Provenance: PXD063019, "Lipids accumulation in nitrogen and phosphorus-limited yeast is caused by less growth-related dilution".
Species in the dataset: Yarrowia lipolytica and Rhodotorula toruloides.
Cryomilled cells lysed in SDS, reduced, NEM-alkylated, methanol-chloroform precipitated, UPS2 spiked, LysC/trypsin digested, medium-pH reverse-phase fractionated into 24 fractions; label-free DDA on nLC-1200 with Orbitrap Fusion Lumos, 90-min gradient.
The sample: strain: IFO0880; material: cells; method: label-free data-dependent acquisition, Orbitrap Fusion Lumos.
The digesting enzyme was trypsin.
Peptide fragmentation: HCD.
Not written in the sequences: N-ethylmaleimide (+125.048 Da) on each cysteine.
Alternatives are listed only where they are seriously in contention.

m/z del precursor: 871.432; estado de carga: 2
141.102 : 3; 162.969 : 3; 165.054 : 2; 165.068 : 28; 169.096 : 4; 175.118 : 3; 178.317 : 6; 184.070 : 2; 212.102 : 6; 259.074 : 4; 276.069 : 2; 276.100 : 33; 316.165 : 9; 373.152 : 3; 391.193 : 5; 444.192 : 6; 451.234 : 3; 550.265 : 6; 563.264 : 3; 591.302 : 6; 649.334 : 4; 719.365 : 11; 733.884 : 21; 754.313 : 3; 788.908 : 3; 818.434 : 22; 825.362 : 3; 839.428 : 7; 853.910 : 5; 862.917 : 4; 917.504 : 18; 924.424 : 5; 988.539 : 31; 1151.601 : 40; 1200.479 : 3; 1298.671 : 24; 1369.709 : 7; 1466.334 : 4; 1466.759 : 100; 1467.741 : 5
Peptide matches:
1) M(ox)QPAFYAVVQSISER (firm, 99%)
Modified residues: oxidation on M1
Molecular formula: C77H120N20O24S
Share of listed intensity explained: 86%
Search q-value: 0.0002
Measured neutral mass: 1740.849 Da
Residues whose order the peaks leave open: M1-Q2, S11-I12, S13-E14
Identified fragments: {"175.118": "y1 +R", "391.193": "y3 +SE", "591.302": "y5 +SI", "719.365": "y6 +Q", "818.434": "y7 +V", "917.504": "y8 +V", "988.539": "y9 +A", "1151.601": "y10 +Y", "1298.671": "y11 +F", "1369.709": "y12 +A", "1466.759": "y13 +P", "733.884": "y13^2+", "276.100": "b2 +M(ox)Q", "373.152": "b3 +P", "444.192": "b4 +A", "754.313": "b6 +FY", "825.362": "b7 +A", "924.424": "b8 +V", "788.908": "y14-H2O^2+", "212.102": "b2-CH4SO", "259.074": "b2-NH3", "839.428": "p-CH4SO^2+", "862.917": "p-NH3^2+", "141.102": "int(PA-CO)", "169.096": "int(PA)", "316.165": "int(PAF)", "550.265": "int(PAFYA)", "649.334": "int(PAFYAV)"}